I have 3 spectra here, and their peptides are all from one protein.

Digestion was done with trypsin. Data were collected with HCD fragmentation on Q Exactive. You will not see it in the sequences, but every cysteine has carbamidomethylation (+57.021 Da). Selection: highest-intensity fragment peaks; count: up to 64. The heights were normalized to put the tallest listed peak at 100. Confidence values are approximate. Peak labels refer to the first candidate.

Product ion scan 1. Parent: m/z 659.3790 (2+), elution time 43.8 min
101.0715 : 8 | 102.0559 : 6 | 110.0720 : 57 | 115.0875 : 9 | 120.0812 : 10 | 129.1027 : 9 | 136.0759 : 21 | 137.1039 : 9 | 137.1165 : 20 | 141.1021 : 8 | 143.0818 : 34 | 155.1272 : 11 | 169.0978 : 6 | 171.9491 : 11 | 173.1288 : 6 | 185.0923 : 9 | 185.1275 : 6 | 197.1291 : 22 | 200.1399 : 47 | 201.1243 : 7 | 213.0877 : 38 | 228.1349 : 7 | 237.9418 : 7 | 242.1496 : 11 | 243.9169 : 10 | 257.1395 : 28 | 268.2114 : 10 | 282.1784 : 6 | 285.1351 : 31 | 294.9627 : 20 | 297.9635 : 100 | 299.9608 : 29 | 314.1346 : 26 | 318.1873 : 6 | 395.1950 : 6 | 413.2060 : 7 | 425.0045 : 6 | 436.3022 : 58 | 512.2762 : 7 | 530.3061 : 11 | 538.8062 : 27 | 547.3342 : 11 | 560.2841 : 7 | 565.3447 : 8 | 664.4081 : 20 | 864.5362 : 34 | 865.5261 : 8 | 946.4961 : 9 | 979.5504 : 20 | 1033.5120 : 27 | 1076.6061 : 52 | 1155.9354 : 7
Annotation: y1 +K(+8) 155.1272, y2 +L 268.2114, y4 +PA 436.3022, y5 +E 565.3447, y6 +V 664.4081, y8 +TV 864.5362, y9 +D 979.5504, y10 +P 1076.6061, y10²⁺ 538.8062, b2 +AA 143.0818, b3 +V 242.1496, y1-H2O 137.1165, y5-H2O 547.3342, a2 115.0875, int. PDT 314.1346, int. VPDT 413.2060, imm(E) 102.0559
Interpretation: AAVPDTVVEPALK(+8)
Confidence in the match: firm, 99%
Other possibilities: n/a

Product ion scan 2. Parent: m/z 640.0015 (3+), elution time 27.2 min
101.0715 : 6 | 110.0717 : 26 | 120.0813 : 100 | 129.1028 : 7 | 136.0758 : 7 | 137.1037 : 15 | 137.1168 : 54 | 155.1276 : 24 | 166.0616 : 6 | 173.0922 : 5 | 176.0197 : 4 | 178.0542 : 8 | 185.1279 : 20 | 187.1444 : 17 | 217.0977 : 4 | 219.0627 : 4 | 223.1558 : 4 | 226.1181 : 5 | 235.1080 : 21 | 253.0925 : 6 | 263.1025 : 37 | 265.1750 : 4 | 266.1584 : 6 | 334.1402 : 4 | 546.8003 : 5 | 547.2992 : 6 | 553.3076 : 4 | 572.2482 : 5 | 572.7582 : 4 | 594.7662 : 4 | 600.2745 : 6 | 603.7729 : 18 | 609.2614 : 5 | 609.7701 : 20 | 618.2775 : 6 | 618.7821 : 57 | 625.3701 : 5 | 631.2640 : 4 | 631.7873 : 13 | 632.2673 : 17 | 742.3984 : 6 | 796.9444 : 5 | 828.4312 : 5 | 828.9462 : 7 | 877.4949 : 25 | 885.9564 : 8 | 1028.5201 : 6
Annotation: y1 +K(+8) 155.1276, y5 553.3076, y8 +PQV 877.4949, y11²⁺ +HVK(+8) 625.3701, y13²⁺ +SM(ox) 742.3984, y15²⁺ +AT 828.4312, y16²⁺ +D 885.9564, b2 +FD 263.1025, b3 +A 334.1402, y1-H2O 137.1168, y2-H2O 265.1750, y2-NH3 266.1584, a2 235.1080, int. AT 173.0922, int. PQ 226.1181, imm(Q) 101.0715, imm(H) 110.0717, imm(F) 120.0813
Interpretation: FDATSM(ox)HVK(+8)PQVAAQQK(+8)
Confidence in the match: firm, 99%
Other possibilities: n/a

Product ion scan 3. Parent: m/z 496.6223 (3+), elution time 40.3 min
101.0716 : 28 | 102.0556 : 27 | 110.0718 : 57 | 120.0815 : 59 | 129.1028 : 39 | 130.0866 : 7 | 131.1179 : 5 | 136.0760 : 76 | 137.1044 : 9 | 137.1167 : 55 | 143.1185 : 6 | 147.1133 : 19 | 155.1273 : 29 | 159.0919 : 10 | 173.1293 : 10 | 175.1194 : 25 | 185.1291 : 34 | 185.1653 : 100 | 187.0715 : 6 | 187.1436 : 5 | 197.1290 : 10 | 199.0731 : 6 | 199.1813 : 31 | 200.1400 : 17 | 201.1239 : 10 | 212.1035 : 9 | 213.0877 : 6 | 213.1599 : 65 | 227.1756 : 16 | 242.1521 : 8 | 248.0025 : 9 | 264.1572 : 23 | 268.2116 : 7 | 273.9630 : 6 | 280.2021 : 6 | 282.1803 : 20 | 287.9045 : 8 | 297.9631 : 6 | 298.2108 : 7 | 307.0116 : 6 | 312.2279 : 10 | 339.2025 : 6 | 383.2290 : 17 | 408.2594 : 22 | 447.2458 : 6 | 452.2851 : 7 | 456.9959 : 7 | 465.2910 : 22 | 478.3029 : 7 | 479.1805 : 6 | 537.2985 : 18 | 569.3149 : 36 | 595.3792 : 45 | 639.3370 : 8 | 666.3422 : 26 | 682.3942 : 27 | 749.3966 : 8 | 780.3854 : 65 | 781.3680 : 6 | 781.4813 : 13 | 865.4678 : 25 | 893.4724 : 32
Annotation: y1 +R(+10) 185.1291, y2 +P 282.1803, y3 +T 383.2290, y5 +VI 595.3792, b2 +R(+10)L 280.2021, b3 +Q 408.2594, b4 +E 537.2985, b5 +E 666.3422, b6 +N 780.3854, b7 +L 893.4724, b7²⁺ 447.2458, y4-H2O 478.3029, imm(Q) 101.0716, imm(E) 102.0556
Interpretation: R(+10)LQEENLVITPR(+10)
Confidence in the match: firm, 99%
Other possibilities: n/a

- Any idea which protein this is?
  Villin-1 (VIL1, P09327, Homo sapiens).

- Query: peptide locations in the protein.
  AAVPDTVVEPALK (238-250), FDATSMHVKPQVAAQQK (375-391), RLQEENLVITPR (609-620).

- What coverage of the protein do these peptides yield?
  5% (42 of 827 residues).